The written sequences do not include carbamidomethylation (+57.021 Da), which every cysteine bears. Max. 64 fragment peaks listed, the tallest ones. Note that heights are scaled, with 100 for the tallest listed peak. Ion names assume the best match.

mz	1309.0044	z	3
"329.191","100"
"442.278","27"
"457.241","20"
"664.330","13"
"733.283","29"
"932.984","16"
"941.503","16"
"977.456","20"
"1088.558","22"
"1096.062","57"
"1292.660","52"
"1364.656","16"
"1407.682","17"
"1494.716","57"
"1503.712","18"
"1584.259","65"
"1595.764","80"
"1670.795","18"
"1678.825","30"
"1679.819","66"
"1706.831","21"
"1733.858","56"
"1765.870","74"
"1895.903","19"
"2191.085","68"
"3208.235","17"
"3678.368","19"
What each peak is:
329.19 y3 +PGR
442.28 y4 +L
1088.56 y9
1292.66 y11 +GF
1407.68 y12 +D
1494.72 y13 +S
1595.76 y14 +T
1765.87 y16 +GI
2191.09 y21
1096.06 y21++
1584.26 y30++
1706.83 y33++ +GGM
941.50 b10
1733.86 b17
Suggested sequence: ILIATGGMPSTPHESQIPGASLGITSDGFFQLEELPGR with an M+1 precursor (prob. 90%)
PTMs: none
Theoretical neutral mass: 3922.9775 Da
Intensity explained: 70%
Bond coverage: 12 of 37
Organism: Homo sapiens
Measured neutral mass: 3923.991 Da (M+1 peak)

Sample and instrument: The sample is from Homo sapiens. Sample conditions: strain: HCA2-hTert; material: primary fibroblasts; genotype: ATG7 knockout; treatment: heavy SILAC labeling (13C6 Arg, 13C6 Lys); time: 6 days of labeling; medium: SILAC MEM with 15% dialyzed FBS; setting: confluent quiescent culture. These are HCD spectra.